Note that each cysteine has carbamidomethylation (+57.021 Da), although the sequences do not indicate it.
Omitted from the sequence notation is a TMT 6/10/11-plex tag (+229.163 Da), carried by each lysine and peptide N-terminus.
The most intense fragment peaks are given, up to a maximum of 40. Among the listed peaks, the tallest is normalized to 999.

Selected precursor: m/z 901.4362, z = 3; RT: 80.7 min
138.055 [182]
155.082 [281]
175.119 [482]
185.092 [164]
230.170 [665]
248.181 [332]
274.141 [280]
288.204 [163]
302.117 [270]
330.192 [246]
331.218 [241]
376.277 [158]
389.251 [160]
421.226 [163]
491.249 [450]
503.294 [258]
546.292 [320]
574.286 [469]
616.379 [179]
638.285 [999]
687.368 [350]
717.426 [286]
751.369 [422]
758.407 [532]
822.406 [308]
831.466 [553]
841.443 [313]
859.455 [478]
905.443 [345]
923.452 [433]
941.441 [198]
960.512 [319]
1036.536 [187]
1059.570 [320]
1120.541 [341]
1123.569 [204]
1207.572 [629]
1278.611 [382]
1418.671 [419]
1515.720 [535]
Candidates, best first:
- TCM(ox)IATISPGM(ox)ASCENTLNTLR	99%
Modifications: oxidation on M3 and oxidation on M11
Precursor mass error: +4.5 ppm
Matched intensity: 84%
Backbone bonds with an ion: 19 of 21
Protein match: Kinesin-like protein KIF2A (Kif2a, P28740)
Protein positions: 523-544
Observed mass: 2701.287 Da
Residues whose order the peaks leave open: P9-M11
Peak labels: 155.08 = int. PG; 175.12 = y1; 185.09 = int. SP; 230.17 = intact tag; 288.20 = y2; 302.12 = int. PGM(ox); 331.22 = b1; 389.25 = y3; 491.25 = b2; 503.29 = y4; 574.29 = b3-CH4SO; 616.38 = y5; 638.29 = b3; 687.37 = b4-CH4SO; 717.43 = y6; 751.37 = b4; 758.41 = b5-CH4SO; 822.41 = b5; 831.47 = y7; 859.46 = b6-CH4SO; 905.44 = b6-H2O; 923.45 = b6; 960.51 = y8; 1036.54 = b7; 1059.57 = b8-CH4SO; 1120.54 = y9; 1123.57 = b8; 1207.57 = y10; 1278.61 = y11; 1418.67 = y13-CH4SO; 1515.72 = y14-CH4SO

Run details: The sample was obtained from Mus musculus. Sample details: material: spinal cord, Triton X-100 insoluble fraction; extract: 0.5% Triton X-100 insoluble fraction. Protein cleavage by trypsin. Recorded on Orbitrap Fusion Lumos.